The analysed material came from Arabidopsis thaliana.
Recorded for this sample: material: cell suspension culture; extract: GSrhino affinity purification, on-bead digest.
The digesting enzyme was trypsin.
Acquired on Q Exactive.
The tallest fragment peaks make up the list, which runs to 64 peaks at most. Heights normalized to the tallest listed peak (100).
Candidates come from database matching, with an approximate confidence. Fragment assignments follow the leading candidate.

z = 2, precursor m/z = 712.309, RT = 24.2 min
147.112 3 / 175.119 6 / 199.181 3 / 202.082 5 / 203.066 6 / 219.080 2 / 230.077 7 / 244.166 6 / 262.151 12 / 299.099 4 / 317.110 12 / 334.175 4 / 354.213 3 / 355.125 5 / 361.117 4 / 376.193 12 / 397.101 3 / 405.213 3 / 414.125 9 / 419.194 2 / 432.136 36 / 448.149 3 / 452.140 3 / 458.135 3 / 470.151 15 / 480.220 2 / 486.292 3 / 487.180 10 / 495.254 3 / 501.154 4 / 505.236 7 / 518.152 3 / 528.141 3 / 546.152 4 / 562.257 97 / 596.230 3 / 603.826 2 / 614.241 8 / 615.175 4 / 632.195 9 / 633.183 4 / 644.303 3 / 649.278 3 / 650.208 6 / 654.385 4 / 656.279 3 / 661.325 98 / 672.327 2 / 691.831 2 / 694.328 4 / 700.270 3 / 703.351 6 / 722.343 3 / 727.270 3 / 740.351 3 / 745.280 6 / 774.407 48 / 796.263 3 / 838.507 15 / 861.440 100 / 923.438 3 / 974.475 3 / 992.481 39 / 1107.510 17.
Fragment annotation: 175.12: y1 +R; 262.15: y2 +S; 376.19: y3 +N; 505.24: y4 +E; 562.26: y5 +G; 661.33: y6 +V; 774.41: y7 +I; 861.44: y8 +S; 992.48: y9 +M; 1107.51: y10 +D; 203.07: b2 +DS; 317.11: b3 +N; 432.14: b4 +D; 650.21: b6 +MS; 644.30: y6-17; 974.48: y9-18; 299.10: b3-18; 414.13: b4-18; 546.15: b5-17; 632.20: b6-18; 633.18: b6-17; 745.28: b7-18; 202.08: int. SN; 219.08: int. MS; 230.08: int. ND; 361.12: int. NDM; 448.15: int. SNDM
Suggested sequence: DSNDMSIVGENSR (prob. 99%)
Share of listed intensity explained: 78%
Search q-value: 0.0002
Measured neutral mass: 1422.603 Da
Stretches of unproven order: D1-S2